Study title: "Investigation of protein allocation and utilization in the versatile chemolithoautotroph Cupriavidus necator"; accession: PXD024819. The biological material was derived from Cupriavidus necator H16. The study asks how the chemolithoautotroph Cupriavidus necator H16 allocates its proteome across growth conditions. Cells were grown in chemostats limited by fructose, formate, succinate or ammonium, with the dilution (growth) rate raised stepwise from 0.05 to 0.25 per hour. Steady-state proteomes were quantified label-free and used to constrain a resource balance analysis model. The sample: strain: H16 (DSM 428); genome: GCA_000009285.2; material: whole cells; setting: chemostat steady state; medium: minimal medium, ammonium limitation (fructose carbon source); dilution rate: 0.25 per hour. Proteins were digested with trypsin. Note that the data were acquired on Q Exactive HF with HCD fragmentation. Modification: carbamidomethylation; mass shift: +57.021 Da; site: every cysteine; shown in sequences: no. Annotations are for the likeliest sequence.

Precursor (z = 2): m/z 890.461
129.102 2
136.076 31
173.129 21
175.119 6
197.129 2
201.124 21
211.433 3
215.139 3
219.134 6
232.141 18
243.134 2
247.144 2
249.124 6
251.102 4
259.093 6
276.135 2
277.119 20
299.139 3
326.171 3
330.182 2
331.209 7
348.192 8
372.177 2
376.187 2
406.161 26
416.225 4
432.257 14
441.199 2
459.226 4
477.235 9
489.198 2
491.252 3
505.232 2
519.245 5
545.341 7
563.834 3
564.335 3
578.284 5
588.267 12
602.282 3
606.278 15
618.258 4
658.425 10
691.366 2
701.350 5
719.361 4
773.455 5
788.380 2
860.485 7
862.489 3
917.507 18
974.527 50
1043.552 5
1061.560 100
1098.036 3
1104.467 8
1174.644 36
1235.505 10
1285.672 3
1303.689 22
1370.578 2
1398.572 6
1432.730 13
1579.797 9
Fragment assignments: a_2 = 173.129; y_1 = 175.119; internal LT-H2O = 197.129; b_2 = 201.124; internal LT = 215.139; y_2 = 232.141; internal EI = 243.134; internal VF = 247.144; internal FE-CO = 249.124; internal EE = 259.093; internal FE = 277.119; b_3-H2O = 330.182; y_3 = 331.209; b_3 = 348.192; internal EEI = 372.177; internal VFE = 376.187; internal FEE = 406.161; y_4 = 432.257; b_4-H2O = 459.226; b_4 = 477.235; internal VFEE = 505.232; internal FEEI = 519.245; y_5 = 545.341; a_5 = 578.284; b_5-H2O = 588.267; b_5 = 606.278; y_6 = 658.425; a_6 = 691.366; b_6-H2O = 701.350; b_6 = 719.361; y_7 = 773.455; b_7-H2O = 788.380; y_8 = 860.485; y_9 = 917.507; y_10 = 974.527; y_11-H2O = 1043.552; y_11 = 1061.560; y_12 = 1174.644; y_13-H2O = 1285.672; y_13 = 1303.689; y_14 = 1432.730; y_15 = 1579.797
Likeliest peptide: TVFEEISGGSDILTVGR
Estimated probability: 0.99
Next best: none in contention
Modifications: none
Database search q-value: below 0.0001
From protein: Energy-dependent translational throttle protein EttA (ettA, Q0K6E2)
Position in protein: 403-419
Observed mass: 1778.907 Da